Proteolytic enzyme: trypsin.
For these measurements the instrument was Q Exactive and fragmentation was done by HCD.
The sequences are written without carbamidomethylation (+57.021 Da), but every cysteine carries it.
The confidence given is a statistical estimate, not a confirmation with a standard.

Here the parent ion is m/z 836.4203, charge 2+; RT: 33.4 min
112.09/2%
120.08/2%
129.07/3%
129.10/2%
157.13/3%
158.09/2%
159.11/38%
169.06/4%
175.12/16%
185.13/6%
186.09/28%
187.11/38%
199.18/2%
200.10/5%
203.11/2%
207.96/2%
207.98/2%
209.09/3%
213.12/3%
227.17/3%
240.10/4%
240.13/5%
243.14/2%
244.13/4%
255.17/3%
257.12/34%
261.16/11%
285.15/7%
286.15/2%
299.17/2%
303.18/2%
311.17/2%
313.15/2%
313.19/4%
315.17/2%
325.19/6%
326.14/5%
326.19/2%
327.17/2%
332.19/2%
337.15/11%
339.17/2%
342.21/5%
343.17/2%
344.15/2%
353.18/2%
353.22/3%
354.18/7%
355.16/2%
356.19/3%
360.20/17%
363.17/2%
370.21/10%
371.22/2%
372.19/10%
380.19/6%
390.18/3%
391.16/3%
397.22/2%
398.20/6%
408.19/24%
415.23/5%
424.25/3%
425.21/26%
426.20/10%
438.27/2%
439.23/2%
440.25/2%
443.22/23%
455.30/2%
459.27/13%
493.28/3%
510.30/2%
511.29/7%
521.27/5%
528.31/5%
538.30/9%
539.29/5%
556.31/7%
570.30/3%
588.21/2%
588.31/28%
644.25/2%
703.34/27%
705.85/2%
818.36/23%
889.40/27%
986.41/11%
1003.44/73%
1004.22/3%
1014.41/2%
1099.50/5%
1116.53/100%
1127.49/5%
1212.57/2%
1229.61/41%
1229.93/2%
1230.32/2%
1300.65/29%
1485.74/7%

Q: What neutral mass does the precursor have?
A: Subtract 1.00728 from the m/z and multiply the result by 2: 1670.826 Da.

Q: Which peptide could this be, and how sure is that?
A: SVGQAIINADDEVGQR, 99%

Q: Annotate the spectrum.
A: imm(R-NH3) at 112.09, int. AI-CO at 157.13, y1-NH3 at 158.09, a2 at 159.11, y1 at 175.12, int. AI at 185.13, int. GQ at 186.09, b2 at 187.11, int. II-CO at 199.18, int. QA at 200.10, int. II at 227.17, b3 at 244.13, int. GQA at 257.12, int. VGQ at 285.15, y2-NH3 at 286.15, int. INA at 299.17, y2 at 303.18, int. QAI at 313.19, y3-NH3 at 343.17, b4-H2O at 354.18, b4-NH3 at 355.16, int. VGQA at 356.19, y3 at 360.20, int. GQAI at 370.21, b4 at 372.19, a5 at 415.23, b5-H2O at 425.21, b5-NH3 at 426.20, b5 at 443.22, y4 at 459.27, a6 at 528.31, b6-H2O at 538.30, b6 at 556.31, y5-H2O at 570.30, y5 at 588.31, y6 at 703.34, y13-H2O²⁺ at 705.85, y7 at 818.36, y8 at 889.40, y9-NH3 at 986.41, y9 at 1003.44, y10-NH3 at 1099.50, y10 at 1116.53, y11 at 1229.61, y12 at 1300.65, y14 at 1485.74